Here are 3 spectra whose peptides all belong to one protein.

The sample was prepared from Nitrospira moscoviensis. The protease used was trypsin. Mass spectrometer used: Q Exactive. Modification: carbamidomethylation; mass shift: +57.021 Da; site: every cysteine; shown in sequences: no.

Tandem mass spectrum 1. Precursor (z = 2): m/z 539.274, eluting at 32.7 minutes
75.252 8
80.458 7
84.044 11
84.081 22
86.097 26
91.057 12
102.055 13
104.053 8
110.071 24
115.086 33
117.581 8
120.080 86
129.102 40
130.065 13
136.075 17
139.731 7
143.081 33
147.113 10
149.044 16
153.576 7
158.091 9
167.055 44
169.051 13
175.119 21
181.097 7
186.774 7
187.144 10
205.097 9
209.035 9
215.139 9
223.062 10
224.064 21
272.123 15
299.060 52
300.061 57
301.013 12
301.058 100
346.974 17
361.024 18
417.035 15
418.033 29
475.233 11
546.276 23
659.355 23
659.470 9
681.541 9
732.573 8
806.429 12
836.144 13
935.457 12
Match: AAEFLAHYR
Posterior probability: 99%
Peak labels: 84.044 immonium E-H2O; 86.097 immonium L/I; 102.055 immonium E; 110.071 immonium H; 115.086 a2+; 120.080 immonium F; 136.075 immonium Y; 143.081 b2+; 158.091 y1-NH3+; 175.119 y1+; 272.123 b3+; 475.233 y3+; 546.276 y4+; 659.355 y5+; 806.429 y6+; 935.457 y7+

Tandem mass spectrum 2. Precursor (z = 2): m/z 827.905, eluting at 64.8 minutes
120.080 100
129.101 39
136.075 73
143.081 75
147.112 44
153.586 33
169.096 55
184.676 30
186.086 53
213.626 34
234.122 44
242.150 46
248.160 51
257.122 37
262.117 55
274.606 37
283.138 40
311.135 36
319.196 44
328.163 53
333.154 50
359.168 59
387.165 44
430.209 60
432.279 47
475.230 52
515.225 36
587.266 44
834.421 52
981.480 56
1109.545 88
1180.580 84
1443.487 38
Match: AAANFAGAFGETDLATK
Posterior probability: 99%
Peak labels: 120.080 immonium F; 129.101 y1-H2O+; 143.081 b2+; 147.112 y1+; 186.086 int. AN; 234.122 int. NF-CO; 248.160 y2+; 257.122 int. AAN; 262.117 int. NF; 311.135 b4-NH3+; 319.196 y3+; 328.163 b4+; 333.154 int. ANF; 432.279 y4+; 475.230 b5+; 834.421 y8+; 981.480 y9+; 1109.545 y11+; 1180.580 y12+

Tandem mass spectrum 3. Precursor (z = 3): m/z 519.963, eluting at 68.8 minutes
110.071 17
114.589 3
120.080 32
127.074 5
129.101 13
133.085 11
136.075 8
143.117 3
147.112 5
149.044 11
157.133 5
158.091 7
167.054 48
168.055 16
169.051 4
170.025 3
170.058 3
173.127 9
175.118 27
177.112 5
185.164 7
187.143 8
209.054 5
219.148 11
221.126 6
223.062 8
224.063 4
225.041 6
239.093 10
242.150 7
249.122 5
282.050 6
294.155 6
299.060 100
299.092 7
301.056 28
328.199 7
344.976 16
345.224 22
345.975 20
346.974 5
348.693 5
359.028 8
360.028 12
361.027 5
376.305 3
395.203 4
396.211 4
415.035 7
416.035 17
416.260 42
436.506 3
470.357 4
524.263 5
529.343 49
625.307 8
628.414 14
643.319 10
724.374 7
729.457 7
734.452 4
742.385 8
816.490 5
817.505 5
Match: GVHTFTVSTVIAGLR
Posterior probability: 99%
Peak labels: 110.071 immonium H; 120.080 immonium F; 129.101 a2+; 158.091 y1-NH3+; 175.118 y1+; 242.150 int. IAG; 294.155 b3+; 328.199 y3-NH3+; 345.224 y3+; 395.203 b4+; 416.260 y4+; 524.263 b5-H2O+; 529.343 y5+; 625.307 b6-H2O+; 628.414 y6+; 643.319 b6+; 724.374 b7-H2O+; 729.457 y7+; 742.385 b7+; 816.490 y8+

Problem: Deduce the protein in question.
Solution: Glycoside hydrolase 15-related protein (NITMOv2_4215, A0A0K2GIA9).

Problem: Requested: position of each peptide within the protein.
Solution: AAEFLAHYR (435-443), GVHTFTVSTVIAGLR (462-476), AAANFAGAFGETDLATK (477-493).

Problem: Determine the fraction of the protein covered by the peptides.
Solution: 6% (41 of 690 residues).